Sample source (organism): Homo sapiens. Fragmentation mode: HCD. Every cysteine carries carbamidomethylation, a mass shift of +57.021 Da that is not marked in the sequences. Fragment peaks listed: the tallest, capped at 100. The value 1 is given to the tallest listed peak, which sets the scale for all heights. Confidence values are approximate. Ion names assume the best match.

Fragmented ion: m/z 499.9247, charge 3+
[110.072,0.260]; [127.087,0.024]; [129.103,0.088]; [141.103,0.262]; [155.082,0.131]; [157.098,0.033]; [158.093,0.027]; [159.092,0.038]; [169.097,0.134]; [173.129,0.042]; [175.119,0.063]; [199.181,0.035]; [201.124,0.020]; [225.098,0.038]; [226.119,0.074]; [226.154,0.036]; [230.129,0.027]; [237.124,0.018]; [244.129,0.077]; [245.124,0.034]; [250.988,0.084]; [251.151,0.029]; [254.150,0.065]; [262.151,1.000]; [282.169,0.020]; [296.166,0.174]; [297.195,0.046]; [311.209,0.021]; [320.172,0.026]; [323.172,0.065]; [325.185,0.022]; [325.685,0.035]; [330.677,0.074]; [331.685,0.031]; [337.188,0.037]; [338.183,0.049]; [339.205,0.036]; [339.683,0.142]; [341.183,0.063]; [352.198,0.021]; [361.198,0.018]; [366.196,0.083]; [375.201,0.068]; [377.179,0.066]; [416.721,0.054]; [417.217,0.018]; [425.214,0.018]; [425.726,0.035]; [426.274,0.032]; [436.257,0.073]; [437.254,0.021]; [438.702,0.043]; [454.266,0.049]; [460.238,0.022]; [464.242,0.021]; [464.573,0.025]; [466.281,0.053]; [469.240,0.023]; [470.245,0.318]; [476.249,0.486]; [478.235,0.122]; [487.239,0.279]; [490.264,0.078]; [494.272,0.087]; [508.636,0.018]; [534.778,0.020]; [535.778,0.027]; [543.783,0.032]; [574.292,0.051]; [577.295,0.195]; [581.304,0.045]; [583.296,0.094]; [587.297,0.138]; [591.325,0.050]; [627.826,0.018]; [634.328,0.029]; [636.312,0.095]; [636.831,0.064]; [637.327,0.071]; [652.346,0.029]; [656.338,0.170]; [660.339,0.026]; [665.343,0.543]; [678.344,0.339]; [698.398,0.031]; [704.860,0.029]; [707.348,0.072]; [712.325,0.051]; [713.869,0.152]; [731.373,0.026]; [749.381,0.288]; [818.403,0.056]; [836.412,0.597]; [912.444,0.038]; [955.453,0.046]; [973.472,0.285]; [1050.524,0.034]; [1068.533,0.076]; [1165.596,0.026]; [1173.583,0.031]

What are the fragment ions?
175.12 = y1+ +R, 262.15 = y2+ +S, 377.18 = y3+ +D, 490.26 = y4+ +L, 577.30 = y5+ +S, 678.34 = y6+ +T, 836.41 = y8+ +SA, 973.47 = y9+ +H, 487.24 = y9++, 543.78 = y10++ +I, 1173.58 = y11+ +S, 587.30 = y11++, 636.83 = y12++ +V, 665.34 = y13++ +G, 713.87 = y14++ +P, 476.25 = y14+++, 169.10 = b2+ +AP, 226.12 = b3+ +G, 325.19 = b4+ +V, 331.69 = b7++ +SIH, 375.20 = b8++ +S, 158.09 = y1-NH3+, 245.12 = y2-NH3+, 237.12 = y4-NH3++, 818.40 = y8-H2O+, 955.45 = y9-H2O+, 478.24 = y9-H2O++, 534.78 = y10-H2O++, 627.83 = y12-H2O++, 656.34 = y13-H2O++, 704.86 = y14-H2O++, 366.20 = b8-H2O++, 141.10 = a2+, 297.20 = a4+, 127.09 = internal PG-CO, 129.10 = internal GV-CO, 155.08 = internal PG, 157.10 = internal GV, 173.13 = internal SI-CO, 201.12 = internal SI, 225.10 = internal HS, 244.13 = internal GVS, 251.15 = internal IH, 254.15 = internal PGV, 320.17 = internal SIH-H2O, 338.18 = internal SIH, 341.18 = internal PGVS, 425.21 = internal SIHS, 437.25 = internal VSIH, 454.27 = internal PGVSI, 591.33 = internal PGVSIH, 110.07 = Imm-H, 637.33 = y12++ isotope

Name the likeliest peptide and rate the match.
* APGVSIHSATSLDSR, confident